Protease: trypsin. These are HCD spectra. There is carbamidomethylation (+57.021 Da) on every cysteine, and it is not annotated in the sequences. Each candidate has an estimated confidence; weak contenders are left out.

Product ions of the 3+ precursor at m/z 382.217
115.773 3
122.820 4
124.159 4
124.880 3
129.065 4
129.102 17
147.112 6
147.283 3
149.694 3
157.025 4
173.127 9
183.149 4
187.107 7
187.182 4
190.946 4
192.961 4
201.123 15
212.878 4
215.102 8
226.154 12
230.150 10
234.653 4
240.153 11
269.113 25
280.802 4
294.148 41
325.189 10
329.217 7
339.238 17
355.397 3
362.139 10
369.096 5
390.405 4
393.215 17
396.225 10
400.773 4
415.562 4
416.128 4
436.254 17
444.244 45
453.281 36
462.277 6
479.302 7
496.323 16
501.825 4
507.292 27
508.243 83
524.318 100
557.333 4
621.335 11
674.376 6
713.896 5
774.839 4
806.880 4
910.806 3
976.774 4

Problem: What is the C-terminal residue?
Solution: Residue: lysine (K).

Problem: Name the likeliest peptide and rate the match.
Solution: KPLNALDVM[Oxidation]K
Estimated probability: 99%

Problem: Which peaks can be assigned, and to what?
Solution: 129.102 y1-H2O; 147.112 y1; 187.107 internal-DV-CO; 215.102 internal-DV; 226.154 b2; 230.150 y2-CH4SO; 294.148 y2; 325.189 internal-PLN; 329.217 y3-CH4SO; 339.238 b3; 362.139 internal-DVM[Oxidation]; 393.215 y3; 396.225 internal-PLNA; 436.254 b4-NH3; 444.244 y4-CH4SO; 453.281 b4; 496.323 a5; 507.292 b5-NH3; 508.243 y4; 524.318 b5